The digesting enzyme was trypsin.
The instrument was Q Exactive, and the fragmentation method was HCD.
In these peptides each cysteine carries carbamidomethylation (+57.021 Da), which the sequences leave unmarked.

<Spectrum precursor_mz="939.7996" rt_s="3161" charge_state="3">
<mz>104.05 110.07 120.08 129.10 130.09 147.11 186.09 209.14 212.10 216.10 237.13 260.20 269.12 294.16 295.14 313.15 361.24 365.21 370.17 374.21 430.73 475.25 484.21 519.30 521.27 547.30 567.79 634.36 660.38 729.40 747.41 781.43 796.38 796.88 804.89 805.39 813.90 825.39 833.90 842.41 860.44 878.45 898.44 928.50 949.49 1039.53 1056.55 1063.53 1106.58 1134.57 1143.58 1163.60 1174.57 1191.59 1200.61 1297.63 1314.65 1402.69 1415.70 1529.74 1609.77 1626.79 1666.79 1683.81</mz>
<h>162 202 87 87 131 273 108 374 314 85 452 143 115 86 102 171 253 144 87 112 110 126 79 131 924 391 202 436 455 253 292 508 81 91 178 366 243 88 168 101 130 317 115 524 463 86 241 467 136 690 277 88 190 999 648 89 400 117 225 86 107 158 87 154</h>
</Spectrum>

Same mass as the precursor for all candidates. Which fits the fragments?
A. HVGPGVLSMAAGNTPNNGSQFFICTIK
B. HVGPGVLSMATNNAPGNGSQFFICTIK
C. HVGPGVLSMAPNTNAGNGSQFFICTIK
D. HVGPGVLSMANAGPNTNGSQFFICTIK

D.

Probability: 99%
Identified fragments: 104.05 Imm-M, 110.07 Imm-H, 120.08 Imm-F, 129.10 y1-H2O, 130.09 y1-NH3, 147.11 y1, 186.09 int AN, 209.14 a2, 212.10 int PN, 216.10 int NT, 237.13 b2, 260.20 y2, 269.12 int GPN, 294.16 b3, 295.14 int FF, 313.15 int PNT, 361.24 y3, 365.21 b8-H2O^2, 370.17 int GPNT, 374.21 b8^2, 430.73 b9-H2O^2, 475.25 b10^2, 484.21 int PNTNG, 519.30 a6, 521.27 y4, 547.30 b6, 567.79 b12^2, 634.36 y5, 660.38 b7, 729.40 b8-H2O, 747.41 b8, 781.43 y6, 804.89 y14-H2O^2, 805.39 y14-NH3^2, 813.90 y14^2, 833.90 y15-NH3^2, 842.41 y15^2, 860.44 b9-H2O, 878.45 b9, 928.50 y7, 949.49 b10, 1039.53 y8-NH3, 1056.55 y8, 1063.53 b11, 1106.58 a12, 1134.57 b12, 1143.58 y9, 1163.60 a13, 1174.57 b13-NH3, 1191.59 b13, 1200.61 y10, 1297.63 y11-NH3, 1314.65 y11, 1402.69 b15, 1415.70 y12, 1529.74 y13, 1609.77 y14-NH3, 1626.79 y14, 1666.79 y15-NH3, 1683.81 y15